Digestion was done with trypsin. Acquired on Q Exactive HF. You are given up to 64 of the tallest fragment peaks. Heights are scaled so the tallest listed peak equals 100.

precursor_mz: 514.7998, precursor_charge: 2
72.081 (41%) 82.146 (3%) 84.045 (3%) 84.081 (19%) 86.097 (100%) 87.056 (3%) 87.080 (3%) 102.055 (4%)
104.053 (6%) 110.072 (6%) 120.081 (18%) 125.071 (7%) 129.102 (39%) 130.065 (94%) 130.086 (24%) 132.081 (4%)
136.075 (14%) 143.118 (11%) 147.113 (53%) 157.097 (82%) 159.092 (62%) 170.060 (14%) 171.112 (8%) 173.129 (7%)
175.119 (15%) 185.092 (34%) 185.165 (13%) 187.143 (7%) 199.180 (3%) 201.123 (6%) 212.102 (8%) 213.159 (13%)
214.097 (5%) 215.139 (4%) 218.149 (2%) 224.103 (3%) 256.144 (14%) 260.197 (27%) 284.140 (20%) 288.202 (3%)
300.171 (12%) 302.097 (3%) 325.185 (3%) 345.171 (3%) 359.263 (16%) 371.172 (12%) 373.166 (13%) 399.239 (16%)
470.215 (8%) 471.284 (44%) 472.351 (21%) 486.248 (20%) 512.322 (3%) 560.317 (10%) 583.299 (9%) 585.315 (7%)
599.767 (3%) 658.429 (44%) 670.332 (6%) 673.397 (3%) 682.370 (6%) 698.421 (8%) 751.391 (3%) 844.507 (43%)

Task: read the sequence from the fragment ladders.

Precursor record: m/z 514.7998 | charge 2+ | neutral mass 1027.585 Da.

In the y series, reading runs from the C-terminus and begins at water plus a proton (19.018):
y1 147.113: +128.095 = K
y2 260.197: +113.084 = L/I
y3 359.263: +99.066 = V
y4 472.351: +113.088 = L/I
y5 658.429: +186.078 = W
y6 844.507: +186.078 = W
Last y ion to whole peptide (MH+): 184.09 = perhaps P + S (order unknown)

b ions, from the N-terminus, starting at a proton (1.007):
b2 185.092: +184.085 = perhaps P + S (order unknown)
b3 371.172: +186.080 = W
b5 670.332: +299.160 = perhaps L/I + W (order unknown)
Whole peptide (MH+, less water) minus the last b ion: 340.25 = an unread stretch

These singly charged ions give only part of the sequence: (184.085 Da)WWLVLK. Mass does not tell L from I, so L stands for either.

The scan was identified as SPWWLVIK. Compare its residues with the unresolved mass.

184.085 = SP (calculated 184.085)
The peptide's calculated mass is 1027.585 Da.

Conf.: 0.99
Fragment matches: 147.113 is y1, 260.197 is y2, 359.263 is y3, 472.351 is y4, 658.429 is y5, 844.507 is y6, 471.284 is y7^2, 185.092 is b2, 371.172 is b3, 670.332 is b5, 129.102 is y1-18, 130.086 is y1-17, 751.391 is b6-18, 157.097 is a2, 185.165 is internal-LV-28, 213.159 is internal-LV, 256.144 is internal-PW-28, 284.140 is internal-PW, 300.171 is internal-WL, 345.171 is internal-WW-28, 373.166 is internal-WW, 399.239 is internal-WLV, 470.215 is internal-PWW, 486.248 is internal-WWL, 512.322 is internal-WLVI, 583.299 is internal-PWWL, 585.315 is internal-WWLV, 682.370 is internal-PWWLV, 72.081 is immonium V, 84.081 is immonium K-17, 86.097 is immonium L/I, 159.092 is immonium W